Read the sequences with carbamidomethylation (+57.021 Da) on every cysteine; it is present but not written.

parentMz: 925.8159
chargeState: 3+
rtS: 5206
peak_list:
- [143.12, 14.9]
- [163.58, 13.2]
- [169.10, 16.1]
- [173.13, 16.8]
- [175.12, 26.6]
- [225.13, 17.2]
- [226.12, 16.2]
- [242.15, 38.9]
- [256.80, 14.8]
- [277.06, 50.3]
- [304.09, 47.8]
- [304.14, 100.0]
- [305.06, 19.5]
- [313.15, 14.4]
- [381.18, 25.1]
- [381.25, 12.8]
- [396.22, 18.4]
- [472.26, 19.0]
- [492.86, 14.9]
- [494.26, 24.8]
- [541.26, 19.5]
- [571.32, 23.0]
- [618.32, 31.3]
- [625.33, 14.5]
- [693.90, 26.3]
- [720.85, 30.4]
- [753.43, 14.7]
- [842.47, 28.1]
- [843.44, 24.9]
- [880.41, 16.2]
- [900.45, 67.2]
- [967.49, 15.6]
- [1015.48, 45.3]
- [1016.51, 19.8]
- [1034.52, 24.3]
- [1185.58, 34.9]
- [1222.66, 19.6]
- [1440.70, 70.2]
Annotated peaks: y1 (175.12); y6 (618.32); y8 (843.44); y9 (900.45); y10 (1015.48); y12 (1185.58); y15 (1440.70); y15++ (720.85); y20++ (967.49); b5 (472.26); b6 (571.32); b9 (842.47); b13 (1222.66); PA internal (169.10); PQ internal (226.12); AVA internal (242.15); PASG internal (313.15); PGPE internal (381.18); PGPEL internal (494.26); PASGLD internal (541.26)
Best match: VFGPAVASLPGPELPASGLDGPQGGELSR
Reliability: 90%
Molecular formula: C123H195N33O40; Calculated monoisotopic mass: 2774.4239 Da; Share of listed intensity explained: 56%; Cleavages seen: 11 of 28; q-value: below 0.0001; Source protein: Protein transport protein sec16 (SEC16A, F1N6K7); Location: 2235-2263; Taxon: Bos taurus; Observed mass: 2774.426 Da

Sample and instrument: The material is from Bos taurus. Frozen pituitary tissue was bead-homogenised and the protein extracted, then digested with the PreOmics iST kit. Label-free LC-MS/MS used an M-Class UPLC coupled to a Q Exactive HF-X in random order. Proteins were quantified with MaxQuant. Sample conditions: material: anterior pituitary; time: 21 weeks of age. The sample was digested using trypsin. Ion dissociation was performed by HCD.